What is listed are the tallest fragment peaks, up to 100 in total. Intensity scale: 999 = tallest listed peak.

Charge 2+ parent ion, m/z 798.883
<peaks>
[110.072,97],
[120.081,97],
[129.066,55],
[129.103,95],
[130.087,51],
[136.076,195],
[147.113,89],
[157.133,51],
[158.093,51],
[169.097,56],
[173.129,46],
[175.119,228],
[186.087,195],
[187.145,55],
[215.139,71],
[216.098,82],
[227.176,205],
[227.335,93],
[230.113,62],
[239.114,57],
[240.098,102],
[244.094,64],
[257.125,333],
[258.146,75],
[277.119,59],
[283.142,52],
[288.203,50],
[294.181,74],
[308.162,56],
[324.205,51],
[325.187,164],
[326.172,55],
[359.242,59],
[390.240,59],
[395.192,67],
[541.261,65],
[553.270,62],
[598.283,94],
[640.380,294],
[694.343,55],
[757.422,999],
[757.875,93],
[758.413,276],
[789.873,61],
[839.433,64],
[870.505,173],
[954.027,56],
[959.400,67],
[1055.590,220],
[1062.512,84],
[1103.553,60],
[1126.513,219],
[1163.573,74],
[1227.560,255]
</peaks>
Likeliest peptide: QGAITGDLM[Oxidation]AAEEFK
Confidence: 99%
Modified residues: oxidation on M9; Backbone bonds with an ion: 7 of 14; Source protein: ATP synthase subunit b (atpF, A1B617); Species: Paracoccus denitrificans; Precursor neutral mass: 1595.751 Da; Stretches of unproven order: Q1-G2, G6-M9, A10-E13
Labelled peaks: y1 (147.113) | y2 (294.181) | y6 (694.343) | y10 (1126.513) | y11 (1227.560) | b2 (186.087) | b3 (257.125) | y1-H2O (129.103) | y1-NH3 (130.087) | y10-CH4SO (1062.512) | b3-H2O (239.114) | b3-NH3 (240.098) | b9-CH4SO (839.433) | a2 (158.093) | p-H2O 2+ (789.873) | F immonium (120.081)

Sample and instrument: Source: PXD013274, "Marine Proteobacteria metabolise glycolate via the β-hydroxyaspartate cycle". Sample from Paracoccus denitrificans PD1222. The protease used was trypsin. The instrument in this experiment was Q Exactive.